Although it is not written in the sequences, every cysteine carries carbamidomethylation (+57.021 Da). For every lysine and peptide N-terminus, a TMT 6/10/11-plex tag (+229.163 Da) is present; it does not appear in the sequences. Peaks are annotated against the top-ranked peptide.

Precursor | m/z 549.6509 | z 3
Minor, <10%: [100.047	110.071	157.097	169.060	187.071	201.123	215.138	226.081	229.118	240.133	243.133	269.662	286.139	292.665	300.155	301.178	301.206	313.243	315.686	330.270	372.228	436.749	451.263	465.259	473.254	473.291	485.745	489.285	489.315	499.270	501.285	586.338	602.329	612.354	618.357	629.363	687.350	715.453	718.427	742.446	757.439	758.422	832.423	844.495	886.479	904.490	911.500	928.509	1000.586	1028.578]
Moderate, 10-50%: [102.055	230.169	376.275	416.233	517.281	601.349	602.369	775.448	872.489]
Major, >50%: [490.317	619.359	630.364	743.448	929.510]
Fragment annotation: [(376.275, "y1 +K"), (490.317, "y2 +N"), (619.359, "y3 +E"), (718.427, "y4 +V"), (775.448, "y5 +G"), (904.490, "y6 +E"), (301.206, "b1 +A"), (416.233, "b2 +D"), (517.281, "b3 +T"), (630.364, "b4 +L"), (743.448, "b5 +L"), (872.489, "b6 +E"), (929.510, "b7 +G"), (1028.578, "b8 +V"), (473.291, "y2-NH3"), (601.349, "y3-H2O"), (602.329, "y3-NH3"), (301.178, "y3-H2O²⁺"), (757.439, "y5-H2O"), (758.422, "y5-NH3"), (886.479, "y6-H2O"), (499.270, "b3-H2O"), (612.354, "b4-H2O"), (911.500, "b7-H2O"), (489.285, "a3"), (602.369, "a4"), (715.453, "a5"), (844.495, "a6"), (1000.586, "a8"), (157.097, "internal GV"), (169.060, "internal EG-H2O"), (187.071, "internal EG"), (201.123, "internal VE-CO"), (215.138, "internal TL"), (229.118, "internal VE"), (243.133, "internal LE"), (286.139, "internal EGV"), (300.155, "internal LEG"), (102.055, "imm(E)"), (230.169, "tag ion")]
Interpretation: ADTLLEGVENK (prob. 99%)
Molecular formula: C66[13C]8H125N15[15N]2O24
Calculated mass: 1645.9292 Da
Cleavages seen: 10 of 10
Organism: Felis catus
Observed mass: 1645.931 Da
Stretches of unproven order: none

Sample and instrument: Biological source: Felis catus. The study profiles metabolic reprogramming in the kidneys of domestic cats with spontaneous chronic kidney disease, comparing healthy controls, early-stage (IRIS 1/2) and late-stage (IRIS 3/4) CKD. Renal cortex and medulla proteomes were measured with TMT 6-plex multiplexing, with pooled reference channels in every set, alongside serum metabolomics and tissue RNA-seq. Recorded for this sample: material: kidney cortex. The digest was prepared with trypsin. Note that the instrument was Orbitrap Fusion Lumos.